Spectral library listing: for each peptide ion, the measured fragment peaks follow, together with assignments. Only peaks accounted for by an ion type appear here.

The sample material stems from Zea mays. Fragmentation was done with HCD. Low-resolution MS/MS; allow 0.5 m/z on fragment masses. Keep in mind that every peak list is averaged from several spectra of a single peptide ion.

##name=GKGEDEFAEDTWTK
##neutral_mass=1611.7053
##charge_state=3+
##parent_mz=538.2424
mz, abundance, annotation
147.2, 25, y(1)
159.1, 38, imm. W
186.2, 24, b(2)
248.2, 55, y(2)
372.3, 22, b(4)
434.3, 29, y(3)
487.3, 36, b(5)
535.4, 49, y(4)
616.4, 72, b(6)
617.3, 15, b(6) isotope
650.4, 80, y(5)
651.4, 27, y(5) isotope
745.4, 17, b(7)-H2O
761.4, 34, y(6)-H2O
763.4, 53, b(7)
764.4, 13, b(7) isotope
779.5, 100, y(6)
780.5, 34, y(6) isotope
834.4, 22, b(8)
850.5, 69, y(7)
851.5, 29, y(7) isotope
Estimated probability: 99%

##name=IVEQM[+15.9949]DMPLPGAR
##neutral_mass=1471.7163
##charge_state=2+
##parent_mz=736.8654
mz, abundance, annotation
175.1, 20, y(1)
185.2, 30, a(2)
213.2, 19, b(2)
400.3, 79, y(4)
401.2, 16, y(4) isotope
470.4, 11, b(4)
502.3, 29, y(9)++
513.4, 11, y(5)
610.5, 100, y(6)
611.5, 26, y(6) isotope
741.5, 33, y(7)
856.6, 29, y(8)
1003.6, 23, y(9)
1260.7, 15, y(11)
Estimated probability: 99%

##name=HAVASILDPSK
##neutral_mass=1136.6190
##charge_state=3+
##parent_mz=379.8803
mz, abundance, annotation
147.1, 30, y(1)
181.1, 20, a(2)
209.1, 63, b(2)
216.2, 12, y(2)-H2O
234.2, 42, y(2)
290.2, 27, b(6)++ or b(3)-H2O
308.2, 25, b(3)
313.3, 13, y(3)-H2O
331.2, 100, y(3)
446.3, 13, y(4)
447.3, 4, y(4) isotope
448.3, 33, b(5)-H2O
449.2, 5, b(5)-H2O isotope
466.3, 23, b(5)
559.4, 17, y(5)
561.4, 10, b(6)-H2O
579.5, 5, b(6)
Estimated probability: 99%

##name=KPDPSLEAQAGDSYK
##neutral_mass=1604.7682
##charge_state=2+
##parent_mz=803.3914
mz, abundance, annotation
129.1, 74, y(1)-H2O
136.0, 33, imm. Y
147.1, 55, y(1)
226.1, 47, b(2)
310.2, 34, y(2)
323.2, 47, b(3)-H2O
341.2, 63, b(3)
397.2, 36, y(3)
569.2, 24, y(5)
633.6, 29, y(12)++
640.5, 49, y(6)
767.4, 21, b(7)
794.7, 57, precursor-H2O++
839.4, 42, y(8)
1265.6, 100, y(12)
1266.6, 64, y(12) isotope
1477.8, 21, y(14)
Estimated probability: 99%